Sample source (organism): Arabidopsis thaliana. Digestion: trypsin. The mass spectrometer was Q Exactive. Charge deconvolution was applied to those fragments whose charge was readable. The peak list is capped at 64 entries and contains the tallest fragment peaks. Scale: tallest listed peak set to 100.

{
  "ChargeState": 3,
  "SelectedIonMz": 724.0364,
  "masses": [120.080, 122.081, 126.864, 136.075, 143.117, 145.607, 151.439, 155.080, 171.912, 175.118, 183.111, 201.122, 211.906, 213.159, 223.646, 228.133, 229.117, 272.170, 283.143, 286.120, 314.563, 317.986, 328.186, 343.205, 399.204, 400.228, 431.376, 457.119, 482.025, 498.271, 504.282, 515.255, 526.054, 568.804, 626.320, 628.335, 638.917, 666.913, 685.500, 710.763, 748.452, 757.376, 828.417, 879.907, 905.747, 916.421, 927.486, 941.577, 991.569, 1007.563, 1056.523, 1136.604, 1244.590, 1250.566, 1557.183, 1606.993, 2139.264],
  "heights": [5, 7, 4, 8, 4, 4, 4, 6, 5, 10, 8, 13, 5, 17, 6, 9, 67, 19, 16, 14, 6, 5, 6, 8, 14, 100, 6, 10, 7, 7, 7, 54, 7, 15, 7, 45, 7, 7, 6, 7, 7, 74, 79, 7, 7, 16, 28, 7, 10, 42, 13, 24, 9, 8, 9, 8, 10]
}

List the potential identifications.
EVVPGMIVTGMEVAEIDGAPR [secure]

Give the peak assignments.
400.228,y4
828.417,y8
757.376,y7
229.117,b2
515.255,y5
628.335,y6
927.486,y9
272.170,y2
213.159,int(IV)
399.204,int(PGMI)
286.120,int(PGM)
1056.523,y10
201.122,a2
175.118,y1
1244.590,y12
343.205,y3
498.271,int(PGMIV)
155.080,int(PG)
328.186,b3